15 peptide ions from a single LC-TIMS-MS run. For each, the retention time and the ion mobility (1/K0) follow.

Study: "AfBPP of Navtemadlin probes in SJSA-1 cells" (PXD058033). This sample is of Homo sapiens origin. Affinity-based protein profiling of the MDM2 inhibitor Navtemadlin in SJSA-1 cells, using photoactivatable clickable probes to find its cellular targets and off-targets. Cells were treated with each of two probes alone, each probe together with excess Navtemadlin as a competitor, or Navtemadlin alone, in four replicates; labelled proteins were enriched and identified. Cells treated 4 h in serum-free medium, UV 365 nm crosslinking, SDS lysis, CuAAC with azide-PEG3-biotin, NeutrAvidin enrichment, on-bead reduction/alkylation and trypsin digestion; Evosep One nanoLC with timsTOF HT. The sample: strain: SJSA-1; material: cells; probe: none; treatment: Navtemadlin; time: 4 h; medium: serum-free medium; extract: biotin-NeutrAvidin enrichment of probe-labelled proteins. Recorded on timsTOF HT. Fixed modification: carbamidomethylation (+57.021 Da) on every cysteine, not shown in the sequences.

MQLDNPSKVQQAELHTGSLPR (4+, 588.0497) RT 9.5 min; 1/K0 = 0.954
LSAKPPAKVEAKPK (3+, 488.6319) RT 3.8 min; 1/K0 = 0.893
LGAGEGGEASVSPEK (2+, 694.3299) RT 5.2 min; 1/K0 = 0.970
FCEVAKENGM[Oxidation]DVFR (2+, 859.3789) RT 8.1 min; 1/K0 = 1.142
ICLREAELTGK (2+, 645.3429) RT 8.0 min; 1/K0 = 1.021
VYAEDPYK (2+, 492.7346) RT 5.6 min; 1/K0 = 0.897
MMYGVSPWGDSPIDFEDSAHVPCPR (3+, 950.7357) RT 17.6 min; 1/K0 = 1.017
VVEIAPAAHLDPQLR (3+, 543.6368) RT 12.2 min; 1/K0 = 0.913
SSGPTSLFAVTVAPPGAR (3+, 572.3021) RT 16.2 min; 1/K0 = 0.922
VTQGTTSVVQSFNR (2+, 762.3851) RT 8.4 min; 1/K0 = 1.043
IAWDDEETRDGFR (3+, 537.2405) RT 9.6 min; 1/K0 = 0.859
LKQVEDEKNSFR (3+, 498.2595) RT 4.7 min; 1/K0 = 0.888
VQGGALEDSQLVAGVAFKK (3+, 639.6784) RT 13.7 min; 1/K0 = 0.941
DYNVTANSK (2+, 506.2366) RT 4.0 min; 1/K0 = 0.860
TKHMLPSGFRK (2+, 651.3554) RT 5.3 min; 1/K0 = 0.981